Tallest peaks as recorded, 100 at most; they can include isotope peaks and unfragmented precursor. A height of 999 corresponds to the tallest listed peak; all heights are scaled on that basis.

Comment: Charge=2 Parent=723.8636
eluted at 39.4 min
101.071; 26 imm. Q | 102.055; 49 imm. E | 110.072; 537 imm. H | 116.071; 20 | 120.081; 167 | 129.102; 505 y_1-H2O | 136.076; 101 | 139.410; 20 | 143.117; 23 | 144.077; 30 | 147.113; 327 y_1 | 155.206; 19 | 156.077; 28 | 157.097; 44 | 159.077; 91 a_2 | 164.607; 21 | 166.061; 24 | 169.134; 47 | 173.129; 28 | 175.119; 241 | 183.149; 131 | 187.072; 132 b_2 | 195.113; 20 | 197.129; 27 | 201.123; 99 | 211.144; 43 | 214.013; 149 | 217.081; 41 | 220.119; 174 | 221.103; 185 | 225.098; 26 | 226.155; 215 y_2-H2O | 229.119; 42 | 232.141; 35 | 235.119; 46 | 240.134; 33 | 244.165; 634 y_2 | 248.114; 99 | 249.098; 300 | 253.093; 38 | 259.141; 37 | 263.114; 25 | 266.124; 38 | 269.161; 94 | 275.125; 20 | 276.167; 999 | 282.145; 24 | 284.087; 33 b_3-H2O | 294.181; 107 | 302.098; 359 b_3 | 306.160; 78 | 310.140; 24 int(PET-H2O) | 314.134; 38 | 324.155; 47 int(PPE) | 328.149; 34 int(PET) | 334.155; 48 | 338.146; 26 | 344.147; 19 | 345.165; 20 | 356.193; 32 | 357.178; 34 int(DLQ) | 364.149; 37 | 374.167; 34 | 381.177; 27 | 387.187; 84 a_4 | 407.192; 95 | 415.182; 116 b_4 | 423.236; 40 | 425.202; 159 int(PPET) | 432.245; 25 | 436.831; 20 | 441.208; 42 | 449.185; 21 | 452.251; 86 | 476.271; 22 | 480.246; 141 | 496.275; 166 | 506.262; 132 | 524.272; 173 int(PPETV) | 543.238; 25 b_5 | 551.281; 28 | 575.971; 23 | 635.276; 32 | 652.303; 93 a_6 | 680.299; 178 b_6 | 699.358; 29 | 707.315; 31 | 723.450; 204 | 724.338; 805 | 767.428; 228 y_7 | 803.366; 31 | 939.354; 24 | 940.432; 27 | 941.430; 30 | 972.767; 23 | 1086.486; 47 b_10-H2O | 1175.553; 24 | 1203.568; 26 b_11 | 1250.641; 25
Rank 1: DADLQHPPETVPK (confidence 99%)
PTMs: none
Formula: C63H99N17O22
Theoretical neutral mass: 1445.7151 Da
Precursor mass error: -1.7 ppm
Bonds covered: 7 of 12
Protein's organism: Saccharomyces cerevisiae
Peptide ends: one end was not made by the enzyme

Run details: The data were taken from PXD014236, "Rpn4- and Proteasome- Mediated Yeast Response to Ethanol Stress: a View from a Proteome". Biological source: Saccharomyces cerevisiae. Sample details: medium: YPD. The peptides come from proteins digested with trypsin. Which instrument? Q Exactive HF.